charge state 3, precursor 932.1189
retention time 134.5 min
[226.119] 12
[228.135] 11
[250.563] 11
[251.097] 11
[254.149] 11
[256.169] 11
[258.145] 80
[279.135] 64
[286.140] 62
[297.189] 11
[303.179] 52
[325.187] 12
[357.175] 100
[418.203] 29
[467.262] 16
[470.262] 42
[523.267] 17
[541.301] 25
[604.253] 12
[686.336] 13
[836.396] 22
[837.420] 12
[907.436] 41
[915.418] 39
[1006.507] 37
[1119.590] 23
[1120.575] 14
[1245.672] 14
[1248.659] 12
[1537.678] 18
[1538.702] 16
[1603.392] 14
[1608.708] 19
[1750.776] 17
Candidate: [+57.0215]-DLALAYSPGVAAAC[+57.0215]EEIVANQANSFR - long shot
Precursor neutral mass: 2793.335 Da
Marked peaks:
523.267,y4
836.396,y7
907.436,y8
1006.507,y9
1119.590,y10
1537.678,y13
286.140,b2
357.175,b3
470.262,b4
541.301,b5
258.145,a2
228.135,GVA internal
254.149,PGV internal
325.187,PGVA internal
467.262,PGVAAA internal

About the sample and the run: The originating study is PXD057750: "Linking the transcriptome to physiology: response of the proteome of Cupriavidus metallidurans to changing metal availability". Sampled organism(s): Cupriavidus metallidurans CH34. The sample: medium: Tris-buffered mineral salt medium with sodium gluconate. Proteins were proteolysed with trypsin. The instrument in this experiment was Orbitrap Exploris 480; ions were fragmented by HCD.